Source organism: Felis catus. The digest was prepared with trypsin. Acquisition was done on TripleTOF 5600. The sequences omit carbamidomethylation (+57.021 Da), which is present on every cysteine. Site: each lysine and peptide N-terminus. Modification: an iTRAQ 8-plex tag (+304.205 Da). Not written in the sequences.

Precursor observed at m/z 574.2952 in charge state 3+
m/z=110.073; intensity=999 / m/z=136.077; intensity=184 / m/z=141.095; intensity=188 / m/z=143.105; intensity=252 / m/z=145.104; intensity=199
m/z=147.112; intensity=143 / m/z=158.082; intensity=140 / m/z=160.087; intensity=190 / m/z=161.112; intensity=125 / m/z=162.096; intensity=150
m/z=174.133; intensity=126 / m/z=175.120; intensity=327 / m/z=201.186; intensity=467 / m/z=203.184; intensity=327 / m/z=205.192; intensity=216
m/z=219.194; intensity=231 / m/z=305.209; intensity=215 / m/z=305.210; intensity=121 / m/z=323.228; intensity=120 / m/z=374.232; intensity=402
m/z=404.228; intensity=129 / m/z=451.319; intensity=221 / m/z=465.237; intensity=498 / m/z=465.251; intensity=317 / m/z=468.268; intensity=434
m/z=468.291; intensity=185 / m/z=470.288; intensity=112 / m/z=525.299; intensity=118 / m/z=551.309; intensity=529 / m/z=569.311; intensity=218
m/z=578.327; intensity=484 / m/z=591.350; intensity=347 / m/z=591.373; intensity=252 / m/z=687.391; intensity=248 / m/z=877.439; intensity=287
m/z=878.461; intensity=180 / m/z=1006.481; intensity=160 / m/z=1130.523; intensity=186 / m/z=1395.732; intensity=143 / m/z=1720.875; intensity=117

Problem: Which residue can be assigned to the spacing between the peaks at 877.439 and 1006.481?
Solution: The gap amounts to 129.042; the matching residue is glutamate (E) at residue mass 129.043.

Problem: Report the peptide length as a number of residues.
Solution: Number of residues: 13.

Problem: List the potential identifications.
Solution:
  CLHEGGGDVAFVR, 0.99

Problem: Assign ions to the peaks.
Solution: 110.07 (immonium H); 175.12 (y(1)); 305.21 (tag ion); 404.23 (y(3)-NH3); 465.24 (b(1)); 578.33 (b(2)); 591.35 (y(5)); 687.39 (a(3)); 877.44 (y(9)); 1006.48 (y(10)); 1130.52 (b(8))

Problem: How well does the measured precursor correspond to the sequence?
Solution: The m/z calculates to 574.2963, so the error is -1.8 ppm.

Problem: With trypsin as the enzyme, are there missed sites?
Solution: None were missed.

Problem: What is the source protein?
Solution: Lactotransferrin (LTF, A0ABI7ZHK1), residues 217 to 229.